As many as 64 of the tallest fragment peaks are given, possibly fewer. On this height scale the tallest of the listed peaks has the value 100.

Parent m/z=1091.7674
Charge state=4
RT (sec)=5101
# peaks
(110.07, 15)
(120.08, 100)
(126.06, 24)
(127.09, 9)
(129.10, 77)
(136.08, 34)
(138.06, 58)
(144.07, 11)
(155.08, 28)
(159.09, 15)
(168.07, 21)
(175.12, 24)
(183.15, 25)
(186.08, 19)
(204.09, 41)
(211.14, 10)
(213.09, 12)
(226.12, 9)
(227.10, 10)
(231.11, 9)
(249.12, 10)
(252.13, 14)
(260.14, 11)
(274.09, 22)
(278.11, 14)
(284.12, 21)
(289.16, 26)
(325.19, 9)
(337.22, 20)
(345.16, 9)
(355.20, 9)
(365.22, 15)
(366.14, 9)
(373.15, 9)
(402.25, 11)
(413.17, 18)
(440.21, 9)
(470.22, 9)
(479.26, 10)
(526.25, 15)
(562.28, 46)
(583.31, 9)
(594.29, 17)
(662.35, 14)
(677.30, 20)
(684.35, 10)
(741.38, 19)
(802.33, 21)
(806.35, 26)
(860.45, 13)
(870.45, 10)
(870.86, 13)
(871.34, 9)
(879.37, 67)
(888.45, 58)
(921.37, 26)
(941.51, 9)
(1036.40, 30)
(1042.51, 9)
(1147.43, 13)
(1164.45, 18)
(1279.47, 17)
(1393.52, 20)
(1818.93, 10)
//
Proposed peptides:
  MKPDAELSASSVYNLLPEKDLTGFPGPLNDQDN[Deamidated]EDC[Carbamidomethyl]INR [fairly high]
Modified residues: deamidation on N33 and carbamidomethylation on C36
Calculated mass: 4363.0260 Da
Mass error: +3.3 ppm
Source protein: Alpha-2-macroglobulin (A2M, P01023)
Residues: 607-645
Order not fixed by the main ion series: M1-K2, P3-F24, P25-G26, P27-L28
Fragment assignments: F immonium at 120.08, Y immonium at 136.08, y_1+ at 175.12, int(PGP) at 252.13, b_2+ at 260.14, int(PDA) at 284.12, y_2+ at 289.16, int(PLN) at 325.19, int(PEK) at 355.20, int(PGPL) at 365.22, y_3+ at 402.25, int(PDAE) at 413.17, int(PLND) at 440.21, int(PEKD) at 470.22, int(PGPLN) at 479.26, int(PDAEL) at 526.25, y_4+ at 562.28, int(PEKDL) at 583.31, int(PGPLND) at 594.29, y_5+ at 677.30, int(PEKDLT) at 684.35, y_13++ at 802.33, y_6+ at 806.35, y_15-NH3++ at 870.86, y_15++ at 879.37, y_7+ at 921.37, y_8+ at 1036.40, y_9-NH3+ at 1147.43, y_9+ at 1164.45, y_10+ at 1279.47, y_11+ at 1393.52

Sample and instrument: Taxon: Homo sapiens. The study maps proteome changes in primary human peripheral blood mononuclear cells upon inflammatory stimulation and subsequent dexamethasone treatment. This dataset holds the secreted proteins (supernatant) of untreated control cells from three donors, each measured twice. Cell culture supernatant of untreated PBMCs; proteins digested and analysed by shotgun LC-MS/MS on a Q Exactive. Fragmentation used: HCD.